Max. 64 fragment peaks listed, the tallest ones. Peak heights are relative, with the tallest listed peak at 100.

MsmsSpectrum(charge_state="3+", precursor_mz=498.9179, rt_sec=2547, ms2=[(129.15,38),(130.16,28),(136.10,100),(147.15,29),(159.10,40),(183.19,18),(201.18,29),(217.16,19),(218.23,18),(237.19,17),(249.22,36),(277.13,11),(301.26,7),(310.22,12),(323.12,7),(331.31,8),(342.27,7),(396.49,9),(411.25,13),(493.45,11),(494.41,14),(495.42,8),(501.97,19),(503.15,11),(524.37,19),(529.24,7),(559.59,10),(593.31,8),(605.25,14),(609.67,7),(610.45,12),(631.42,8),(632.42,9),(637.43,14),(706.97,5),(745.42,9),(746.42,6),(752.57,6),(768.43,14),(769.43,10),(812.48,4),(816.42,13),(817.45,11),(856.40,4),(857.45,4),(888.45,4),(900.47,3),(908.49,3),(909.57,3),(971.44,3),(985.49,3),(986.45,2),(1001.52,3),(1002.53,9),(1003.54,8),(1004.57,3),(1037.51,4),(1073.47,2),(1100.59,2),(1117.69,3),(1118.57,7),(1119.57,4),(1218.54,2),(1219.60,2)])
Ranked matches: {"IYTDWANHYLAK": "firm, 99%"}
Theoretical neutral mass: 1493.7303 Da | Precursor error: +1.0 ppm | Matched intensity: 50% | Cleavages seen: 9 of 11 | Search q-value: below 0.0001
Fragment ions:
136.10: imm(Y)
159.10: imm(W)
129.15: y1-18
249.22: a2
147.15: y1
201.18: y2-17
501.97: y8^2+
494.41: y4
816.42: y7
277.13: b2
559.59: y9^2+
745.42: y6
1002.53: y8
331.31: y3
631.42: y5
1117.69: y9
1001.52: b8
985.49: y8-17
1218.54: y10
1219.60: y10 iso1

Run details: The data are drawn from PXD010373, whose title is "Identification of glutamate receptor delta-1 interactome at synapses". The origin of the sample is Mus musculus. Sample conditions: strain: Swiss; material: brain synaptic membrane fraction; time: postnatal day 15; extract: immunoprecipitation, on-bead tryptic digest. Enzymatic digestion was performed using trypsin. Precursors were fragmented using HCD; instrument: Orbitrap Fusion Lumos. Low-resolution MS/MS; allow 0.5 m/z on fragment masses.